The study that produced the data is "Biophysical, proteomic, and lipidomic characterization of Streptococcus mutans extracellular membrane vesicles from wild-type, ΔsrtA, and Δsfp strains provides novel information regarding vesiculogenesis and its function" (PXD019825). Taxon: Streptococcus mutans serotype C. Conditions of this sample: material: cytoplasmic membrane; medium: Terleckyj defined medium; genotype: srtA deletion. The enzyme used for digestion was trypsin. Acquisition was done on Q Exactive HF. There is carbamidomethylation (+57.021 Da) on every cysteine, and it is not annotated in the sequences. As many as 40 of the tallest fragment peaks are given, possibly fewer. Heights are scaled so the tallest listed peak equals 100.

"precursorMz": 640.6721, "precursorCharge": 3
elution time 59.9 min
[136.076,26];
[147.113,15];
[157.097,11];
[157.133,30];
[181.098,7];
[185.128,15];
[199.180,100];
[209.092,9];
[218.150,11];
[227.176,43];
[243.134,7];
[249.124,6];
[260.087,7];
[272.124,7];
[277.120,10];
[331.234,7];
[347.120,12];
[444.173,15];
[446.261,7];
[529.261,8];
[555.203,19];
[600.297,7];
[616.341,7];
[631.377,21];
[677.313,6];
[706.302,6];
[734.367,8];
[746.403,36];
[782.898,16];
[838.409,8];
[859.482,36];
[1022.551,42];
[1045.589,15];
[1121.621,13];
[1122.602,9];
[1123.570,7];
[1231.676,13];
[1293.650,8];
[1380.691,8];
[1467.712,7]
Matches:
1) ALEFEVWSDTEKPIKK (medium)
2) LIEPSSGDVYINGKDIAK at M+1 (very low)
The evidence is split between these peptides.
Matched peaks (first sequence): 157.133 = a2, 147.113 = y1, 1045.589 = y9, 185.128 = b2, 1231.676 = y10, 616.341 = y10²⁺